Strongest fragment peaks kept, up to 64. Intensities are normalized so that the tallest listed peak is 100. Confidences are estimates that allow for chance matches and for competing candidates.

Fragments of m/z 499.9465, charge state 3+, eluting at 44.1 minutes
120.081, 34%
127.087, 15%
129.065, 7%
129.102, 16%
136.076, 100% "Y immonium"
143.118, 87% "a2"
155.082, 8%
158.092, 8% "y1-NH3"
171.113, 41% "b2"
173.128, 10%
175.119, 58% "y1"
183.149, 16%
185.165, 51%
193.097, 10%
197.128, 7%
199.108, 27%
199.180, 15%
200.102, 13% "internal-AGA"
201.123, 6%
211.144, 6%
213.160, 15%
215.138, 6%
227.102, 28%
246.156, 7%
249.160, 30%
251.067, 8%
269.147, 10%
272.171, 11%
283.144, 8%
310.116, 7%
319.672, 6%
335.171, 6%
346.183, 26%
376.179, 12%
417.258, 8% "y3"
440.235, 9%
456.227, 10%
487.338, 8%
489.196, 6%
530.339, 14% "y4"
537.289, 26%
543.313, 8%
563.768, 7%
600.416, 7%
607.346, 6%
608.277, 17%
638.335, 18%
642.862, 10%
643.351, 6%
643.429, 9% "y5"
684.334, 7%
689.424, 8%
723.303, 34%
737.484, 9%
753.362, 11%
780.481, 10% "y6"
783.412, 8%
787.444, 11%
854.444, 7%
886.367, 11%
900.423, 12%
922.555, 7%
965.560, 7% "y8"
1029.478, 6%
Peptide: AVAGAYGQHLLAK(+43.01)R
Chance of being right: 75%
Close rivals: (+43.01)-AVAGAYGQHLLAKR [5%]
The site of the modification is ambiguous.
Protein match: Elongator complex protein 1 (PTSG_10180, F2UQJ1)
Location: 1146-1159
Protein's organism: Salpingoeca rosetta
Observed mass: 1496.818 Da

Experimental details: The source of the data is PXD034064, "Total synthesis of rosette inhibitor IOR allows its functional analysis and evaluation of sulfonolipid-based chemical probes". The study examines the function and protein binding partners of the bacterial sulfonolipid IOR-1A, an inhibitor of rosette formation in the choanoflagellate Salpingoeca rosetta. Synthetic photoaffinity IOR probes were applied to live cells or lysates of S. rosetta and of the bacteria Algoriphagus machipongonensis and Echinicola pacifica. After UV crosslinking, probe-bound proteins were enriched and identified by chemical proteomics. Digested with trypsin.